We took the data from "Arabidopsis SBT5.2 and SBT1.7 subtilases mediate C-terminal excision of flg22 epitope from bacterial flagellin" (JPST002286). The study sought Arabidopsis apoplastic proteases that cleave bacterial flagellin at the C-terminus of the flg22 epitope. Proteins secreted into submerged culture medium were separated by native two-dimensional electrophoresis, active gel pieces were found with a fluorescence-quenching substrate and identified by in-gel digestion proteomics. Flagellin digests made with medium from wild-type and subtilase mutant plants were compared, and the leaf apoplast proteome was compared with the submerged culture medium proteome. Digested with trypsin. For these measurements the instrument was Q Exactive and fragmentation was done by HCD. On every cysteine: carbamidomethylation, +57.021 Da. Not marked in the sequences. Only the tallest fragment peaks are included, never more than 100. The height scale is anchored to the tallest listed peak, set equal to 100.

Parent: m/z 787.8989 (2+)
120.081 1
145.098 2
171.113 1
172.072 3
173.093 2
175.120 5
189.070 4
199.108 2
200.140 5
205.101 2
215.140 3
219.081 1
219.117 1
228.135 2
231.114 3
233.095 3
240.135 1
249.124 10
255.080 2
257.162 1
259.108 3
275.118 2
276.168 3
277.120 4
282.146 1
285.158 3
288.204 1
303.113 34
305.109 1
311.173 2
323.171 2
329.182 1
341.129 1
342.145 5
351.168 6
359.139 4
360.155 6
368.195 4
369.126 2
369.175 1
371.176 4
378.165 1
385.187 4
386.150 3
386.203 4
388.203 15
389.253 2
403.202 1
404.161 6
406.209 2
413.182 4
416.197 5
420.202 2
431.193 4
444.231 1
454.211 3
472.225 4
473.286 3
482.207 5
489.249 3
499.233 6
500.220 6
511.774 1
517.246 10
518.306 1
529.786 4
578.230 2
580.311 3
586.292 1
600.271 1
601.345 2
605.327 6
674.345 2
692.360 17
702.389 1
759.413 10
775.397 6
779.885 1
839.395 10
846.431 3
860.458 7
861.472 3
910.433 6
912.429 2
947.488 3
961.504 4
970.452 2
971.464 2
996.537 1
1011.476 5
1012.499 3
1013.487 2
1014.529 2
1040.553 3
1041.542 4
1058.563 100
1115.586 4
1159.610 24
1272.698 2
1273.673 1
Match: MGNITPTTGTQGQIR
Probability correct: 99%
PTMs: none; Elemental formula: C64H111N21O23S; Theoretical neutral mass: 1573.7882 Da; Precursor error: -3.2 ppm; Backbone bonds with an ion: 12 of 14; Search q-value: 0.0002; Neutral mass: 1573.783 Da
Marked peaks:
| m/z | ion |
|---|---|
| 171.113 | int. TP-CO |
| 172.072 | int. GN |
| 175.120 | y1 |
| 189.070 | b2 |
| 199.108 | int. TP |
| 200.140 | int. NI-CO |
| 215.140 | int. IT |
| 228.135 | int. NI |
| 275.118 | a3 |
| 285.158 | int. GNI |
| 288.204 | y2 |
| 303.113 | b3 |
| 311.173 | int. NIT-H2O |
| 329.182 | int. NIT |
| 386.203 | int. GNIT |
| 388.203 | a4 |
| 416.197 | b4 |
| 473.286 | y4 |
| 489.249 | a5 |
| 499.233 | b5-H2O |
| 500.220 | b5-NH3 |
| 517.246 | b5 |
| 529.786 | y10++ |
| 580.311 | y11++ |
| 601.345 | y5 |
| 702.389 | y6 |
| 759.413 | y7 |
| 860.458 | y8 |
| 961.504 | y9 |
| 1040.553 | y10-H2O |
| 1041.542 | y10-NH3 |
| 1058.563 | y10 |
| 1159.610 | y11 |
| 1272.698 | y12 |